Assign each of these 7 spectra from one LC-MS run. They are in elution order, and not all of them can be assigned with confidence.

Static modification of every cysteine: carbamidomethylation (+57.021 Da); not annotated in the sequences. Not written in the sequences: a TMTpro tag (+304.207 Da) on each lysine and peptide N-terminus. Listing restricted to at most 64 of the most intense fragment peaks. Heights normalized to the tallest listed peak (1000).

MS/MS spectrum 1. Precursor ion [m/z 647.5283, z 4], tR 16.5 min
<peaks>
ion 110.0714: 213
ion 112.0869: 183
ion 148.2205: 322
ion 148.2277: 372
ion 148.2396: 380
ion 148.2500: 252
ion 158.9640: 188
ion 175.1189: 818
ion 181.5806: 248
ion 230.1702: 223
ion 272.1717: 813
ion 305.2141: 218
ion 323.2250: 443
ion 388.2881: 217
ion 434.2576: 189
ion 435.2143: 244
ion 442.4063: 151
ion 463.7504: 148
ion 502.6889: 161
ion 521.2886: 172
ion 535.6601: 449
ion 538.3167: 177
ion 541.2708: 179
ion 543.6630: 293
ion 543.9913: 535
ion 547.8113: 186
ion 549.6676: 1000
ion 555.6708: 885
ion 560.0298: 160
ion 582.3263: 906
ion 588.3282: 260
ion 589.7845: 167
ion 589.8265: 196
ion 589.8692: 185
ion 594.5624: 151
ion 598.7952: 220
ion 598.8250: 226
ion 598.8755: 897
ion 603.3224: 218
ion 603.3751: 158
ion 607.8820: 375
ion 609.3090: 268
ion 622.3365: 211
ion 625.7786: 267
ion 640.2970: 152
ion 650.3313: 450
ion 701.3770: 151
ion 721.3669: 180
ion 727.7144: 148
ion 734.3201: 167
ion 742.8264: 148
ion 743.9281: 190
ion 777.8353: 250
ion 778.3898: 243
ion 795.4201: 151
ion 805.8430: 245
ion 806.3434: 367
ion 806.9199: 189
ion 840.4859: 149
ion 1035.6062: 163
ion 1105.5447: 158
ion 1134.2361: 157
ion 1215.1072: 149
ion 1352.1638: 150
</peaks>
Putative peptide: ESEAGTGSSEHEDGEREGS[+79.9663]PR
Estimated confidence: firm
Chemical formula: C92[13C]7H157N30[15N]2O47P
Calculated monoisotopic mass: 2586.0792 Da
Intensity explained: 26%
Bond coverage: 7 of 20
Species: Homo sapiens
Fragment ions: [(110.0714, "immonium H"), (112.0869, "immonium R-NH3"), (175.1189, "y1"), (272.1717, "y2"), (305.2141, "intact tag"), (434.2576, "b1"), (435.2143, "y8-H3PO4++"), (521.2886, "b2"), (622.3365, "a3"), (625.7786, "y11-H3PO4++"), (650.3313, "b3"), (721.3669, "b4"), (778.3898, "b5"), (805.8430, "y15-H3PO4++"), (806.3434, "y15-H3PO4++ iso1")]

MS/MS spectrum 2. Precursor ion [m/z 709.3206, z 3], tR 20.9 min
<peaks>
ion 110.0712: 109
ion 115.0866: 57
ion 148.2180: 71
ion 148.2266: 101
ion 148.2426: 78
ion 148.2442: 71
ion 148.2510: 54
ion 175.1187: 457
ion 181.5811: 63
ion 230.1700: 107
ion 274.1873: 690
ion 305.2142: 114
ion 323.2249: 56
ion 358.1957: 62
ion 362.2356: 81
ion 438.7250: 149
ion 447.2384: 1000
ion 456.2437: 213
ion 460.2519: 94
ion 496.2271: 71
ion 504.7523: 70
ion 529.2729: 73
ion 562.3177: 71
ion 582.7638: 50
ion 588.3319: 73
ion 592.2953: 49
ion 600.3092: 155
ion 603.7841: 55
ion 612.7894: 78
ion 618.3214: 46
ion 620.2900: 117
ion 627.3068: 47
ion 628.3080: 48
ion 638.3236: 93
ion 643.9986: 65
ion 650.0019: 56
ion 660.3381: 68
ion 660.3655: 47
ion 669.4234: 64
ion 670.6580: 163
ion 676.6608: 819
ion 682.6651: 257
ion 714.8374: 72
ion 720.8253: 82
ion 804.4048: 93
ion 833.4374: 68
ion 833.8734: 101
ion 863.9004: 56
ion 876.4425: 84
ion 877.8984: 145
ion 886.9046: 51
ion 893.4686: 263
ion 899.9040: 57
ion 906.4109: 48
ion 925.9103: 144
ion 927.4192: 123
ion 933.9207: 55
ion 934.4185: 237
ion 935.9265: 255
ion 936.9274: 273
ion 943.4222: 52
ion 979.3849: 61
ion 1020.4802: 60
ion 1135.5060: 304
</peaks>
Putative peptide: GPESESEDHRAS[+79.9663]GEVR
Estimated confidence: firm
Chemical formula: C76[13C]7H134N25[15N]2O36P
Calculated monoisotopic mass: 2124.9398 Da
Intensity explained: 56%
Bond coverage: 9 of 15
Species: Homo sapiens
Fragment ions: [(110.0712, "immonium H"), (175.1187, "y1"), (274.1873, "y2"), (305.2142, "intact tag"), (362.2356, "b1"), (447.2384, "y8-H3PO4++"), (460.2519, "y4"), (496.2271, "y8++"), (504.7523, "y9-H3PO4++"), (529.2729, "y5-H3PO4"), (588.3319, "b3"), (600.3092, "y6-H3PO4"), (612.7894, "y11-H3PO4++"), (676.6608, "p-H3PO4+++"), (714.8374, "b10++"), (720.8253, "y13-H3PO4++"), (804.4048, "b5"), (833.8734, "y15-H3PO4++"), (877.8984, "b14-H3PO4++"), (893.4686, "y8-H3PO4"), (1020.4802, "b7"), (1135.5060, "b8")]

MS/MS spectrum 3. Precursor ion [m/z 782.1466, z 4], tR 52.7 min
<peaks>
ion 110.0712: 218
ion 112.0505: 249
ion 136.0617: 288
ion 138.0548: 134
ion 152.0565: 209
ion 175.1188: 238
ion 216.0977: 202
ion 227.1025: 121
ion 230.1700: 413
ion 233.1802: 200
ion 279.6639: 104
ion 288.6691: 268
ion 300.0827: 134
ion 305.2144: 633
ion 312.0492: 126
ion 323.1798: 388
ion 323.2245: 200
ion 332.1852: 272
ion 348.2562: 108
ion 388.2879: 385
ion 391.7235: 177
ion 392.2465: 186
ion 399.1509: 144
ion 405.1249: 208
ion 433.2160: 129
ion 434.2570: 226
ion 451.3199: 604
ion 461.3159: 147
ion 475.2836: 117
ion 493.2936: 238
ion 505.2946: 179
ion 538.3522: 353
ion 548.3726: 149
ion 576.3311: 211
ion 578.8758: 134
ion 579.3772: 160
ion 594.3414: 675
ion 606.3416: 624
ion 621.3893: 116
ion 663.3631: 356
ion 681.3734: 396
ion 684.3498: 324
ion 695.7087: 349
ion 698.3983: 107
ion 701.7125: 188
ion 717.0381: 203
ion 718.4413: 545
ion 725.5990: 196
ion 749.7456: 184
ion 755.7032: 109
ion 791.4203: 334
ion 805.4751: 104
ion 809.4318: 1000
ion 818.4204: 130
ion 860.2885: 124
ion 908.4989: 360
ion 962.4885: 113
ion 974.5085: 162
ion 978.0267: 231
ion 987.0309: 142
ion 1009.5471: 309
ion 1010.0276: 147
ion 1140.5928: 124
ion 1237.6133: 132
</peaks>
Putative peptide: STTSQVTPAEEKDGHS[+79.9663]PM[+15.9949]SK
Estimated confidence: firm
Chemical formula: C110[13C]21H217N28[15N]6O48PS
Calculated monoisotopic mass: 3124.5569 Da
Intensity explained: 45%
Bond coverage: 10 of 19
Species: Homo sapiens
Fragment ions: [(110.0712, "immonium H"), (305.2144, "intact tag"), (391.7235, "y4++"), (392.2465, "b1"), (451.3199, "y1"), (475.2836, "b2-H2O"), (493.2936, "b2"), (538.3522, "y2"), (576.3311, "b3-H2O"), (594.3414, "b3"), (621.3893, "y3-CH4SO"), (663.3631, "b4-H2O"), (681.3734, "b4"), (718.4413, "y4-CH4SO"), (791.4203, "b5-H2O"), (809.4318, "b5"), (908.4989, "b6"), (974.5085, "internal PAEEKD"), (1009.5471, "b7"), (1010.0276, "y13-H3PO4++")]

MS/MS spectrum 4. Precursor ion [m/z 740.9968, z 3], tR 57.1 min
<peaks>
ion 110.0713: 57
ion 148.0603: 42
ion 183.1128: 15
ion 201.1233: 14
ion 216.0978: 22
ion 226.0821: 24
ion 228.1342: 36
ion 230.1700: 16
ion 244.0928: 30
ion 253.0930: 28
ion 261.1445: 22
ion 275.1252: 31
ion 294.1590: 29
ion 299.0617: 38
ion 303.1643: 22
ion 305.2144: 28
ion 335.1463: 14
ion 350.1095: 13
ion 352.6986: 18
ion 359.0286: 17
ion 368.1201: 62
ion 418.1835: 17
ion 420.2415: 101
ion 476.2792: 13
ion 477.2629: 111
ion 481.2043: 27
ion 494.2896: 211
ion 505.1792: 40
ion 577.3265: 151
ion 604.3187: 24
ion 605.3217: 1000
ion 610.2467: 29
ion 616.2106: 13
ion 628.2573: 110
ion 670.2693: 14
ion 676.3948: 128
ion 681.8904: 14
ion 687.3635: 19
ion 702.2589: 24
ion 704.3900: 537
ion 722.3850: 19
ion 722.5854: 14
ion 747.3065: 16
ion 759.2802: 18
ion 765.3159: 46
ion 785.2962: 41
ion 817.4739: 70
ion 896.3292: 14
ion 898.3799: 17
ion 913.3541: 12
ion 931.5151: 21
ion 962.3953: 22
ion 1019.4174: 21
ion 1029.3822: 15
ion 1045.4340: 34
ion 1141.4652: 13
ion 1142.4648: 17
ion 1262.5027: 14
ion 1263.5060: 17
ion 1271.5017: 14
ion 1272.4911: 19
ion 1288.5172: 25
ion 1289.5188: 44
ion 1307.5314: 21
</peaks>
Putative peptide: DGQVINETS[+79.9663]QHHDDLE
Estimated confidence: fair
Alternatives: DGQVINET[+79.9663]SQHHDDLE [speculative]
The doubt is over which residue is modified.
Species: Homo sapiens
Fragment ions, assuming the first: [(110.0713, "immonium H"), (148.0603, "y1"), (216.0978, "internal NE-CO"), (226.0821, "internal NE-H2O"), (228.1342, "internal QV"), (244.0928, "internal NE"), (253.0930, "internal HD"), (261.1445, "y2"), (275.1252, "internal HH"), (305.2144, "intact tag"), (368.1201, "internal HDD"), (420.2415, "b1"), (477.2629, "b2"), (481.2043, "internal HDDL"), (505.1792, "internal HHDD"), (577.3265, "a3"), (605.3217, "b3"), (610.2467, "y5-H2O"), (628.2573, "y5"), (676.3948, "a4"), (687.3635, "b4-NH3"), (704.3900, "b4"), (747.3065, "y6-H2O"), (765.3159, "y6"), (817.4739, "b5"), (931.5151, "b6"), (962.3953, "y8-H3PO4")]

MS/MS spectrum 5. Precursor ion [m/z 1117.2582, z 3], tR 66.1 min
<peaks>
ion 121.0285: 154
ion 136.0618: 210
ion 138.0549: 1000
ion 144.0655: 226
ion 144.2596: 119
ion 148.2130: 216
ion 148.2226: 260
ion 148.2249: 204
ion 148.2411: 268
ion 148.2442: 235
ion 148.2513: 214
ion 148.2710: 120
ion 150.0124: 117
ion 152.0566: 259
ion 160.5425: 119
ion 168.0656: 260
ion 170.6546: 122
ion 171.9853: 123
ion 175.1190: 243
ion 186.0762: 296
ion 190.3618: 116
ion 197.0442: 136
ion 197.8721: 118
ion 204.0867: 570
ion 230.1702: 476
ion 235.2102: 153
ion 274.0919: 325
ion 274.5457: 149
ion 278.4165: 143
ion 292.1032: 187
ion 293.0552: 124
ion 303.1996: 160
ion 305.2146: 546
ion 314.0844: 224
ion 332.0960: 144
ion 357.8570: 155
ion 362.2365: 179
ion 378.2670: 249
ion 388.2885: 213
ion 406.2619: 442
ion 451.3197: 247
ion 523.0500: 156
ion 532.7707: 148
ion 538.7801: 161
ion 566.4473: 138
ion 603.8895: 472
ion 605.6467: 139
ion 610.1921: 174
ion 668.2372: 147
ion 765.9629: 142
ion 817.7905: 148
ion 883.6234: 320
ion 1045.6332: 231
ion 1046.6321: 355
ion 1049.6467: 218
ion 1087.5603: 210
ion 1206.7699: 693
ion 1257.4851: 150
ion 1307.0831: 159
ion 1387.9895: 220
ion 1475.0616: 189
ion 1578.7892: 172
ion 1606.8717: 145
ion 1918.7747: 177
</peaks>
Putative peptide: TPSPKEEDEEPES[+79.9663]PPEKK
Estimated confidence: speculative
Alternatives: TPS[+79.9663]PKEEDEEPESPPEKK [speculative]
The doubt is over which residue is modified.
Fragment ions, assuming the first: [(305.2146, "intact tag"), (378.2670, "a1"), (406.2619, "b1"), (451.3197, "y1"), (603.8895, "y5++"), (883.6234, "y2"), (1206.7699, "y5")]

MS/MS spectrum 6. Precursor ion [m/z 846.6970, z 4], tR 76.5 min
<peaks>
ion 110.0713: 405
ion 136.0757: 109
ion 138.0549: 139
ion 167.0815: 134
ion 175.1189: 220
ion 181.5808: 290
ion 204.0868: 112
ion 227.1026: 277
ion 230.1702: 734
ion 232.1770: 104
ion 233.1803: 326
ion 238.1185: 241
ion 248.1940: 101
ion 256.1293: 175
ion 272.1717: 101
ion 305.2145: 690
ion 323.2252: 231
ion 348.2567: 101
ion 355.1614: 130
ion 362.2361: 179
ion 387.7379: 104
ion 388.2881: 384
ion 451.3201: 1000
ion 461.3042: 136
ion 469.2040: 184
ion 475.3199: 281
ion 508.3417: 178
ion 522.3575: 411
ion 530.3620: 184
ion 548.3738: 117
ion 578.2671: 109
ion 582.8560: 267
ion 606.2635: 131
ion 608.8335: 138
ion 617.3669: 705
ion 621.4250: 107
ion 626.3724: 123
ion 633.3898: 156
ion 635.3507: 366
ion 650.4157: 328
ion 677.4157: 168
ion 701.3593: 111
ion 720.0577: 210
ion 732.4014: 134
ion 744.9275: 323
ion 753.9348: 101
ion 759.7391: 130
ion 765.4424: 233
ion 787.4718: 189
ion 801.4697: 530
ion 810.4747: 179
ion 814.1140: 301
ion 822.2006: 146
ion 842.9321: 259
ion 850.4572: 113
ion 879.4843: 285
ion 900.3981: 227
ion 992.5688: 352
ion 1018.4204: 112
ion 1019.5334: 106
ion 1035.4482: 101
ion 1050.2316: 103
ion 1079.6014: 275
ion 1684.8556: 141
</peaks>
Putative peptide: GICPKS[+79.9663]PSAIPEQNHSLNDQAK
Estimated confidence: good
Alternatives: GICPKSPS[+79.9663]AIPEQNHSLNDQAK [speculative]
The doubt is over which residue is modified.
Chemical formula: C124[13C]21H239N34[15N]6O47PS
Calculated monoisotopic mass: 3382.7526 Da
Intensity explained: 60%
Bond coverage: 14 of 21
Species: Homo sapiens
Fragment ions, assuming the first: [(110.0713, "immonium H"), (227.1026, "internal PE"), (238.1185, "internal PSA-H2O"), (256.1293, "internal PSA"), (305.2145, "intact tag"), (355.1614, "internal PEQ"), (362.2361, "b1"), (451.3201, "y1"), (469.2040, "internal PEQN"), (475.3199, "b2"), (522.3575, "y2"), (530.3620, "internal PK"), (582.8560, "b5++"), (606.2635, "internal PEQNH"), (608.8335, "y8++"), (617.3669, "b6-H3PO4++"), (633.3898, "y3-NH3"), (635.3507, "b3"), (650.4157, "y3"), (732.4014, "b4"), (744.9275, "b9-H3PO4++"), (765.4424, "y4"), (801.4697, "b10-H3PO4++"), (822.2006, "p-H3PO4++++"), (842.9321, "y12++"), (850.4572, "b10++"), (879.4843, "y5"), (992.5688, "y6"), (1079.6014, "y7"), (1684.8556, "y12")]

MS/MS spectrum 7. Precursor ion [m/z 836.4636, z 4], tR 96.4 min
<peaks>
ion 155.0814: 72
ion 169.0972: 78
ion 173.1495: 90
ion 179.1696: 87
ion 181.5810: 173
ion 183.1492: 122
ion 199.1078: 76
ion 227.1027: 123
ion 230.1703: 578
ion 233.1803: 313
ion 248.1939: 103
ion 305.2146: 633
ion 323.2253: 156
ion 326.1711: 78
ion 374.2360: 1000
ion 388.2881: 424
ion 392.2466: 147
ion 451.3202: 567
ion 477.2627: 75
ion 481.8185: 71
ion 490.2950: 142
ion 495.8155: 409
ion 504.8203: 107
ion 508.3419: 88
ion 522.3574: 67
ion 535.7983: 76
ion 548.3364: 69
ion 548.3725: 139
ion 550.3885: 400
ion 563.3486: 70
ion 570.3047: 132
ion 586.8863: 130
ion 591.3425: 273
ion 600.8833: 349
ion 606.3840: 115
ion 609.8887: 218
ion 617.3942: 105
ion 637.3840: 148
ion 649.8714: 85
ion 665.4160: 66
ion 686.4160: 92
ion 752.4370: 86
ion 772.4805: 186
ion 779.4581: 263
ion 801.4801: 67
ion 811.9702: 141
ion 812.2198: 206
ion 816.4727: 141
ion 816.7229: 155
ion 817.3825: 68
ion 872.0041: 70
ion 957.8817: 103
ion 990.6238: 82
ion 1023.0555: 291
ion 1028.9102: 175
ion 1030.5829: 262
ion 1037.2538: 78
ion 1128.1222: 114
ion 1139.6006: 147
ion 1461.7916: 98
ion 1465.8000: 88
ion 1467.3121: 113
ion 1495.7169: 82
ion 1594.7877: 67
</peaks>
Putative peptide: SPS[+79.9663]KPLPEVTDEYKNDVK
Estimated confidence: fair
Alternatives: S[+79.9663]PSKPLPEVTDEYKNDVK [speculative]
The doubt is over which residue is modified.
Species: Homo sapiens
Fragment ions, assuming the first: [(305.2146, "intact tag"), (326.1711, "internal PEV"), (392.2466, "b1"), (451.3202, "y1"), (495.8155, "b4-H3PO4++"), (535.7983, "b4-H2O++"), (550.3885, "y2"), (600.8833, "b6-H3PO4++"), (606.3840, "y5++"), (649.8714, "b6++"), (665.4160, "y3"), (752.4370, "y7++"), (779.4581, "y4"), (811.9702, "p-H3PO4++++"), (812.2198, "p-H3PO4++++ iso1"), (990.6238, "b4-H3PO4"), (1023.0555, "y12++"), (1128.1222, "y14++")]

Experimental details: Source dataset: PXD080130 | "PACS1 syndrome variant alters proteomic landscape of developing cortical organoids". This one is from Homo sapiens. The sample: material: cortical organoids. Digested with trypsin. The instrument in this experiment was Orbitrap Fusion Lumos; ions were fragmented by HCD.